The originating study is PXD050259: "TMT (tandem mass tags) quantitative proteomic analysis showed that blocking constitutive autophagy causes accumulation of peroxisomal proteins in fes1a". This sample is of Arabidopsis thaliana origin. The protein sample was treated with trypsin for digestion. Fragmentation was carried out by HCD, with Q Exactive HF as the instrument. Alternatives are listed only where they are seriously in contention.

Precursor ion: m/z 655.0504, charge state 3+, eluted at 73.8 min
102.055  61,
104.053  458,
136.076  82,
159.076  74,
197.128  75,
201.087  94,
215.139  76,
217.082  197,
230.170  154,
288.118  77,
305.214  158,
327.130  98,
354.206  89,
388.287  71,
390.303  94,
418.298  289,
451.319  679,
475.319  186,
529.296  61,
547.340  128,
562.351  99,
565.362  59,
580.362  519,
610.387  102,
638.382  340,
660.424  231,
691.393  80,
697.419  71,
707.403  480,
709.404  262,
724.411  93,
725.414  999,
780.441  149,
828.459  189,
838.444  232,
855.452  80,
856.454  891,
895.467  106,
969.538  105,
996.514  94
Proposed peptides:
1. (tmtpro)-LEIPDNAVLENK(tmtpro) - 90%
Mods: a TMTpro tag on the N-terminus and a TMTpro tag on K12
Elemental formula: C75[13C]14H149N17[15N]4O27
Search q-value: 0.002
Precursor neutral mass: 1962.129 Da
Peaks accounted for: 451.319: y1, 418.298: b1, 660.424: b3, 305.214: tag ion, 547.340: b2, 390.303: a1, 102.055: imm E, 565.362: y2
Probable second peptide in the scan: (tmtpro)-IGYSMITDAEEK(tmtpro), charge 3, m/z 655.69; its peaks: 475.319: b2, 580.362: y2, 638.382: b3, 709.404: y3, 725.414: b4, 780.441: y4, 856.454: b5, 895.467: y5, 969.538: b6, 996.514: y6